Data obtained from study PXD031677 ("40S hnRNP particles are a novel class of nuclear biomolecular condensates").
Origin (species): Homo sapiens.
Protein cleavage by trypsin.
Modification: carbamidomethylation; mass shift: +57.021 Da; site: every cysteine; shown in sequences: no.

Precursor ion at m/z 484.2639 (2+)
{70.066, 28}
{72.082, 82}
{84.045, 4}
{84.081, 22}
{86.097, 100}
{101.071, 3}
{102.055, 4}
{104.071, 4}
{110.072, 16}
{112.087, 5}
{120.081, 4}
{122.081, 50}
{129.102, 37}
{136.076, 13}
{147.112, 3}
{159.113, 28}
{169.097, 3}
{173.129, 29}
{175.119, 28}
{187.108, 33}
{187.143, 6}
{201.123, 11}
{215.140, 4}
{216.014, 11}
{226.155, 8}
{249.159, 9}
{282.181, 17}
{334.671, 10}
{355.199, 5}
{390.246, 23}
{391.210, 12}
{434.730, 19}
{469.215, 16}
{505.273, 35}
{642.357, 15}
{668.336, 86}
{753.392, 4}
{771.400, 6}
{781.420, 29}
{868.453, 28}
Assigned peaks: [(175.119, "y1 +R"), (390.246, "y3 +SK"), (505.273, "y4 +D"), (668.336, "y5 +Y"), (334.671, "y5++"), (781.420, "y6 +I"), (391.210, "y6++"), (868.453, "y7 +S"), (434.730, "y7++"), (187.108, "b2 +VS"), (169.097, "b2-H2O"), (282.181, "b3-H2O"), (159.113, "a2"), (173.129, "int. SI-CO"), (201.123, "int. SI"), (72.082, "Imm-V"), (84.081, "Imm-K-NH3"), (86.097, "Imm-L/I"), (112.087, "Imm-R-NH3"), (136.076, "Imm-Y")]
Peptide call: VSIYDSKR (99%)
Modifications: none; Elemental formula: C42H70N12O14; Theoretical neutral mass: 966.5134 Da; Mass error: -0.2 ppm; Bond coverage: 6 of 7; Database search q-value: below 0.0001; Protein match: Double-stranded RNA-specific adenosine deaminase (ADAR, P55265); Residues: 1109-1116; Species: Homo sapiens; Neutral mass: 966.513 Da